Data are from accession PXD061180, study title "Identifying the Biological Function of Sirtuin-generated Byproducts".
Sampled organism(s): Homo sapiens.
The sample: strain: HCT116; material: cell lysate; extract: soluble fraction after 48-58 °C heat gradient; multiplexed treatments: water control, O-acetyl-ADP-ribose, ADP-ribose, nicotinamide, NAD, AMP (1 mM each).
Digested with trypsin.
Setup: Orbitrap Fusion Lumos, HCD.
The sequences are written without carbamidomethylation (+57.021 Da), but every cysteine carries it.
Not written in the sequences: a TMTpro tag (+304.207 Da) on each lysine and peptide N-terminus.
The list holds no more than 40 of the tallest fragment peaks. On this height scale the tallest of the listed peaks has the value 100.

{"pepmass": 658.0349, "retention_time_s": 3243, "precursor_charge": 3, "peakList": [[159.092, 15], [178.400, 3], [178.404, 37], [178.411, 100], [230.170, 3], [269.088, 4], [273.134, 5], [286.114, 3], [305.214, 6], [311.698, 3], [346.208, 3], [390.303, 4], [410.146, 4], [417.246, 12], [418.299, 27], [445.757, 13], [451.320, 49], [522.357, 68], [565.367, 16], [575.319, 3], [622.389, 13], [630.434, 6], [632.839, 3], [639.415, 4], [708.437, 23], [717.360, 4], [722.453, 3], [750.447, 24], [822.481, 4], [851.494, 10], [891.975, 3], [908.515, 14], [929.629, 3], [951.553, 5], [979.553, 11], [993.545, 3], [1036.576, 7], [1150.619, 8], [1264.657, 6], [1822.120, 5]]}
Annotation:
451.320,y1+
522.357,y2+
708.437,y3+
822.481,y4+
993.545,y6+
418.299,b1+
565.367,b2+
622.389,b3+
750.447,b4+
851.494,b5+
908.515,b6+
979.553,b7+
1036.576,b8+
1150.619,b9+
1264.657,b10+
346.208,y3-NH3++
390.303,a1+
722.453,a4+
951.553,a7+
286.114,internal-GNN
159.092,W immonium
305.214,intact tag
Candidate: IFGQTGAGNNWAK
How sure: firm
Modifications: only the fixed ones
Chemical formula: C77[13C]14H140N20[15N]4O24
Theoretical neutral mass: 1971.0823 Da
Mass error: +0.3 ppm
Matched intensity: 60%
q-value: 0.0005
Protein match: Tubulin beta-6 chain (TUBB6, Q9BUF5)
Species: Homo sapiens
Order not shown by the fragments: none